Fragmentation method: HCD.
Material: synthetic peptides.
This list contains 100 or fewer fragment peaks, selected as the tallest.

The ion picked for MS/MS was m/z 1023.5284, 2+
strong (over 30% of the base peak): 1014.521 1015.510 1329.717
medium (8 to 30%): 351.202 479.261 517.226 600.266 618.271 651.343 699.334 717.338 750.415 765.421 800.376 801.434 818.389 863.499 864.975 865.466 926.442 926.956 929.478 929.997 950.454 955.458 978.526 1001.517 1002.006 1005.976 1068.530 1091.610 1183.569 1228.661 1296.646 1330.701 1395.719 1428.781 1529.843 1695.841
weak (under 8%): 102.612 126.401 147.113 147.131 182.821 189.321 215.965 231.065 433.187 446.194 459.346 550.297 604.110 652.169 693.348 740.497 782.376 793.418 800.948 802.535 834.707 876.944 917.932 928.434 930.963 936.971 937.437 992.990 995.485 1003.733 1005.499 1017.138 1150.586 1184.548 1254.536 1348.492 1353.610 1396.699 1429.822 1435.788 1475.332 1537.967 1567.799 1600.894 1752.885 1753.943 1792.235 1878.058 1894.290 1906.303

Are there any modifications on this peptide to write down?
No reportable modification.

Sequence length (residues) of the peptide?
It contains 19 residues.

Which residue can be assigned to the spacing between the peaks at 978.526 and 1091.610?
The residue mass of leucine or isoleucine (L/I) is 113.084, which matches the gap of 113.084.

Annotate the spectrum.
147.11 is y1+ | 351.20 is y3+ | 446.19 is b4+ | 479.26 is y4+ | 517.23 is b5+ | 550.30 is y5+ | 600.27 is b6-H2O+ | 618.27 is b6+ | 651.34 is y6+ | 699.33 is b7-H2O+ | 717.34 is b7+ | 750.42 is y7+ | 765.42 is y14++ | 800.38 is b8-H2O+ | 800.95 is y15++ | 818.39 is b8+ | 863.50 is y8+ | 864.98 is y16++ | 876.94 is b17++ | 929.48 is y17++ | 937.44 is b9-H2O+ | 955.46 is b9+ | 978.53 is y9+ | 1014.52 is prec-H2O++ | 1068.53 is b10+ | 1091.61 is y10+ | 1183.57 is b11+ | 1228.66 is y11+ | 1296.65 is b12+ | 1329.72 is y12+ | 1395.72 is b13+ | 1428.78 is y13+ | 1529.84 is y14+ | 1567.80 is b15+ | 1600.89 is y15+ | 1695.84 is b16+ | 1752.89 is b17+

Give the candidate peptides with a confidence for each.
TSEQATVTHLDIVTAQGFK
How sure: 99%

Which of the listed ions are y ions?
y1, y3, y4, y5, y6, y7, y8, y9, y10, y11, y12, y13, y14, y15, y16 and y17.

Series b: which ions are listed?
b4, b5, b6, b7, b8, b9, b10, b11, b12, b13, b15, b16 and b17.

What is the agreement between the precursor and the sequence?
Computed m/z 1023.5287, giving -0.3 ppm error.